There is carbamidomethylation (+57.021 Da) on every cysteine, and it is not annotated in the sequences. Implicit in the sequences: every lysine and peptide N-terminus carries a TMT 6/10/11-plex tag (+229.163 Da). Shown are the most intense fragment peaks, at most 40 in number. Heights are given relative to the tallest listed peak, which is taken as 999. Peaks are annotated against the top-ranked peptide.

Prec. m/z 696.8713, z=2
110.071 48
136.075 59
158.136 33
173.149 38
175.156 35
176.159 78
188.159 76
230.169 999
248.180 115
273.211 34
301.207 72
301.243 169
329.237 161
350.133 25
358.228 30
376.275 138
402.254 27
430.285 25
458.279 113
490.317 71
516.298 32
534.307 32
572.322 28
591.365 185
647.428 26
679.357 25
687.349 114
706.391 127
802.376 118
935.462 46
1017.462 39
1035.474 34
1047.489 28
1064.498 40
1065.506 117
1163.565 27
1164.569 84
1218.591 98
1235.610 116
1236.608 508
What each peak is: {"y1": 376.28, "y2": 490.32, "y3": 591.37, "y4": 706.39, "y6": 935.46, "y7": 1064.50, "b1": 329.24, "b2": 458.28, "b3": 572.32, "b4": 687.35, "b5": 802.38, "b7": 1017.46, "a1": 301.24, "a2": 430.29, "tag ion": 230.17}
Peptide: VENDDTNK (firm, 99%)
Chemical formula: C52[13C]8H99N13[15N]2O22
Monoisotopic mass: 1391.7298 Da
Error: -1.3 ppm
Intensity explained: 57%
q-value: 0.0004
Protein match: Membrane palmitoylated protein 2 (NEMVEDRAFT_v1g116416, A7SFE0)
Neutral mass: 1391.728 Da

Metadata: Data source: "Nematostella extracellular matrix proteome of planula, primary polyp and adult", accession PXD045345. Sample origin: Nematostella vectensis. Sample conditions: material: decellularized mesoglea (extracellular matrix). The peptides come from proteins digested with trypsin. Source instrument: Q Exactive.